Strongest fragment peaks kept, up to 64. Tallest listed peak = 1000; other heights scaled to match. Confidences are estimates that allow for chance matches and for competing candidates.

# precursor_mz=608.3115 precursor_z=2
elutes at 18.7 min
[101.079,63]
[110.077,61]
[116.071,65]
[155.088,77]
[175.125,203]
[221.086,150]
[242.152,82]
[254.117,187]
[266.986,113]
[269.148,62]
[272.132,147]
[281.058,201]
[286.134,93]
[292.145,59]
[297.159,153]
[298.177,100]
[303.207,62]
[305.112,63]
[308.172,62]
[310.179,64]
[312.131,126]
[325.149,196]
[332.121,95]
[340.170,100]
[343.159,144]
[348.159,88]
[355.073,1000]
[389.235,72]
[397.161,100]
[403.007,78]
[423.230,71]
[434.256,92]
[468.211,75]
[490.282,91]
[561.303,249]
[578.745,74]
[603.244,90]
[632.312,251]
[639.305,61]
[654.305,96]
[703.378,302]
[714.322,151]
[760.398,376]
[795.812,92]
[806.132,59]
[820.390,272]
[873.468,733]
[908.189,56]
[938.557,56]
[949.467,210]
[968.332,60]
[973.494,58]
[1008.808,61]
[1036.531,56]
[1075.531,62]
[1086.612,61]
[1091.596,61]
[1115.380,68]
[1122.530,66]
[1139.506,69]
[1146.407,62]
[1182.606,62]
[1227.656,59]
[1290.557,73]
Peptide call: EAAALQAE[Methyl]AEAK
Match probability: 0.45
Other possibilities: EAAALQAEAE[Methyl]AK (confidence 0.45)
Precursor neutral mass: 1214.608 Da
What each peak is for the leading candidate:
561.303	y5
632.312	y6
760.398	y7
873.468	y8
1086.612	y11
272.132	b3
343.159	b4
254.117	b3-H2O
325.149	b4-H2O

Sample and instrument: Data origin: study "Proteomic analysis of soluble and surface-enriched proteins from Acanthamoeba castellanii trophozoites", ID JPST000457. Sample conditions: organism: Acanthamoeba castellanii; material: trophozoite cells; method: SDS-PAGE gel bands, nanoESI LC-MS/MS. Digested with trypsin.